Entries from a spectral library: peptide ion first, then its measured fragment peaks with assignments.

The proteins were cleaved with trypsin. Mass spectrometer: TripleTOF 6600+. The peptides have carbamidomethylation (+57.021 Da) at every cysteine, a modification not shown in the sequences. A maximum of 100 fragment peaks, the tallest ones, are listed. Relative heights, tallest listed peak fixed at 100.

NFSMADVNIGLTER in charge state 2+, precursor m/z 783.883
136.076	6
175.121	9 "y1"
177.101	6
193.098	11
202.081	6
205.094	6
217.091	9
228.133	9 "NI internal"
234.122	59 "a2"
262.120	45 "b2"
263.114	11
331.139	34 "b3-H2O"
332.128	9 "b3-NH3"
349.149	9 "b3"
405.218	9
462.171	9
515.193	6
533.224	6 "b5-H2O"
551.218	9 "b5"
561.304	11
562.238	6
575.311	45 "y5"
635.323	9
666.248	9 "b6"
688.392	17 "y6"
708.337	9
731.847	9
747.309	9 "b7-H2O"
749.379	9
774.868	11 "precursor-H2O++"
776.349	9
778.362	9
802.437	35 "y7"
901.516	28 "y8"
914.445	9
975.422	9 "b9-NH3"
992.447	6 "b9"
992.523	6
993.492	9
1016.533	45 "y9"
1019.015	9
1036.484	6
1055.487	9
1087.569	85 "y10"
1119.542	6
1162.569	6 "b11"
1193.577	6
1218.621	60 "y11"
1219.603	20
1253.560	6
1278.506	3
1278.562	3
1305.634	100 "y12"
1341.652	6
1415.734	6
1423.718	6
1462.699	6
1488.002	3
Confidence: 99%

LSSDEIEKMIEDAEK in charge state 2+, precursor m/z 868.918
129.103	11 "y1-H2O"
136.077	4
138.086	4
147.110	4 "y1"
222.131	4
270.103	2
270.138	2 "b3-H2O"
314.198	4
316.125	4
347.185	4 "y3"
347.223	2
426.195	4
426.245	2
446.162	4
473.185	2
473.226	6
485.255	4
532.222	4 "b5"
556.299	2
557.300	2
619.299	2
619.365	2
653.300	4
654.373	4
661.259	9
670.898	4
703.377	4
774.341	4 "b7"
788.399	4
812.372	9 "y14++"
817.362	4 "y7-H2O"
832.395	6
833.353	6
835.382	9 "y7"
859.900	6 "precursor-H2O++"
922.609	4
979.484	7
1032.464	4
1033.477	11 "b9"
1034.503	4
1078.547	9
1090.460	4
1092.511	4 "y9"
1099.487	4
1106.557	4
1107.594	4
1109.563	4
1205.608	6 "y10"
1245.531	2
1245.585	2
1245.650	2
1253.532	4
1264.638	13
1265.591	2
1265.696	4
1293.637	4
1335.586	2
1335.670	4
1395.653	5
1396.739	2
1449.697	4 "y12"
1477.650	4
1491.730	2
1491.806	2
1496.739	2
1736.822	100 "precursor"
Confidence: 99%

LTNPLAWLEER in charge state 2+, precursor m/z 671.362
129.099	11
187.074	11
197.126	11 "b2-H2O"
222.084	7
311.167	18 "b3-H2O"
329.180	7 "b3"
343.023	11
355.058	11
356.074	7
357.069	11
359.063	7
426.231	7 "b4"
429.088	7
430.089	11
432.086	11
475.219	4
475.277	7
507.280	7 "y8++"
511.256	7
532.293	7
546.281	25 "y4"
546.326	7
634.969	7
658.372	7
664.316	7
730.398	7
732.365	32 "y5"
742.378	7
744.469	7
789.388	11
803.394	15 "y6"
803.468	11
872.958	7
879.458	7
894.432	7
988.550	7
998.496	7
1013.546	100 "y8"
1014.533	14
1123.566	11
1127.537	4
1127.625	11
1128.586	14
1134.597	7
1215.684	7
1239.539	4
1239.611	7
1369.700	3
1484.765	3
1597.760	7
Confidence: 99%

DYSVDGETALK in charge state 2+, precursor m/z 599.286
129.102	6 "y1-H2O"
130.093	4
136.077	8 "imm. Y"
159.111	6
231.110	4
233.089	6
251.103	50 "a2"
279.101	19 "b2"
281.051	4
283.044	4
302.132	4
320.123	4
331.233	6 "y3"
345.180	8
348.117	19 "b3-H2O"
362.204	4
366.130	23 "b3"
447.177	6
468.279	4
504.216	4
514.240	4
558.256	4
567.273	3
588.780	10
590.277	8 "precursor-H2O++"
596.371	8
618.343	16 "y6"
642.322	4
715.359	4 "y7-H2O"
728.392	4
733.373	69 "y7"
747.376	4
761.865	4
771.326	8
784.427	4
804.347	4
805.437	2
805.509	2
827.376	6
832.443	37 "y8"
919.474	100 "y9"
939.479	4
966.469	4
1016.489	2
1045.569	4
1065.419	2
1074.516	2
1092.529	4
1132.504	2
1132.536	8
1174.597	2
1196.571	17
1196.666	2
1274.617	2
1278.620	2
Confidence: 99%